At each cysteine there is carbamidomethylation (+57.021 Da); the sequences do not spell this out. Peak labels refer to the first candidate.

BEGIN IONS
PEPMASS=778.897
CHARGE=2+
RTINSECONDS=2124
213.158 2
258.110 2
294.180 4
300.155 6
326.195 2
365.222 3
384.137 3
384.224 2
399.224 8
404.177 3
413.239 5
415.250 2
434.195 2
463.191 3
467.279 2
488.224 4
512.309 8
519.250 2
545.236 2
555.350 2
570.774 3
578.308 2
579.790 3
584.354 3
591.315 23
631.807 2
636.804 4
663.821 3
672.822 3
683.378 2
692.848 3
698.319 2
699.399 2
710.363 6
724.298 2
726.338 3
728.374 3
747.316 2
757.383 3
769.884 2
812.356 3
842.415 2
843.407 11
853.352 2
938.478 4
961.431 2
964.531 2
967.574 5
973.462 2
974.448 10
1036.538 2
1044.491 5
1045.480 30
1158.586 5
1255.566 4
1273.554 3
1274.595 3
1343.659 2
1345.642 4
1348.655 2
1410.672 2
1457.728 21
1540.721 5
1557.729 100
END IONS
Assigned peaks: 213.158: b2, 294.180: y2, 300.155: int LAD, 365.222: y3, 384.137: int MN(deam)H, 399.224: b4, 413.239: int LADL, 512.309: b5, 570.774: y10-H2O(2+), 579.790: y10(2+), 591.315: y5, 663.821: y12-H2O(2+), 672.822: y12(2+), 710.363: y6-H2O, 728.374: y6, 769.884: p-H2O(2+), 843.407: y7, 974.448: y8, 1045.480: y9, 1255.566: y11-H2O, 1410.672: b13, 1457.728: y13
Peptide candidates:
1) VLADLAMN(deam)HPEAFK (98%)
Modified residues: deamidation on N8 | Intensity explained: 43% | Bond coverage: 11 of 13 | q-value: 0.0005 | Taxon: Flavobacterium johnsoniae | Stretches of unproven order: A3-D4, P10-E11

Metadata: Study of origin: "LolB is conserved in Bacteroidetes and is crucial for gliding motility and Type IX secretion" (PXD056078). Biological source: Flavobacterium johnsoniae. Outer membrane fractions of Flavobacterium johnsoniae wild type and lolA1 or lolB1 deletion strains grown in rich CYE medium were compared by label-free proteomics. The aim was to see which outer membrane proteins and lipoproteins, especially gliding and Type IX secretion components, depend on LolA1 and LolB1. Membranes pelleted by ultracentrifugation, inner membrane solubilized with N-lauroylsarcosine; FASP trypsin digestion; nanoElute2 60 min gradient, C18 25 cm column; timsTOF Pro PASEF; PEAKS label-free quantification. Digestion of the proteins employed trypsin. The instrument in this experiment was timsTOF Pro.